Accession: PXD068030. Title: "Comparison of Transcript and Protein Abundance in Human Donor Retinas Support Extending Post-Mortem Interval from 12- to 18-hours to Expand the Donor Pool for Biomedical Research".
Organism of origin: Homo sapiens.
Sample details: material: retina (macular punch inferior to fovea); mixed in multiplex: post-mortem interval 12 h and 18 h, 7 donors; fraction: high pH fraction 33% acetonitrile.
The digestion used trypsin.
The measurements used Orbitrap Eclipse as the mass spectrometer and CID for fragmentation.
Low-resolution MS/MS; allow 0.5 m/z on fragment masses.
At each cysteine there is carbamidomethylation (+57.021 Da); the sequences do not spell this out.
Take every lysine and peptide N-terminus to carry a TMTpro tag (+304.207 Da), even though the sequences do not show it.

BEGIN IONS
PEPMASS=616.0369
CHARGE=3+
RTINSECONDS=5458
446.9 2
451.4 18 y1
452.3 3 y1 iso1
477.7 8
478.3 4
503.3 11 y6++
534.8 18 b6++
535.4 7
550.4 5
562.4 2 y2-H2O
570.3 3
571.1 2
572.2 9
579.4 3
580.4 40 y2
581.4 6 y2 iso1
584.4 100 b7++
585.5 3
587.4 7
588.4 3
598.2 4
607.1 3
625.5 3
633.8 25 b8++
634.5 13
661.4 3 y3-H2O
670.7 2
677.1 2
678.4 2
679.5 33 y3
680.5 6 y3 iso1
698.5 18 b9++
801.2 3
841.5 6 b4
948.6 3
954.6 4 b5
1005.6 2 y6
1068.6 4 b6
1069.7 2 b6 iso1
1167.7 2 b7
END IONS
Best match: LFFEINVVEK
Reliability: 0.99
Could also be: nothing close
Molecular formula: C76[13C]14H142N14[15N]4O22 | Precursor error: -0.5 ppm | Share of listed intensity explained: 77% | Backbone bonds with an ion: 6 of 9 | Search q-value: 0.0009 | Species: Homo sapiens | Neutral mass: 1845.089 Da | Order not fixed by the main ion series: L1-E4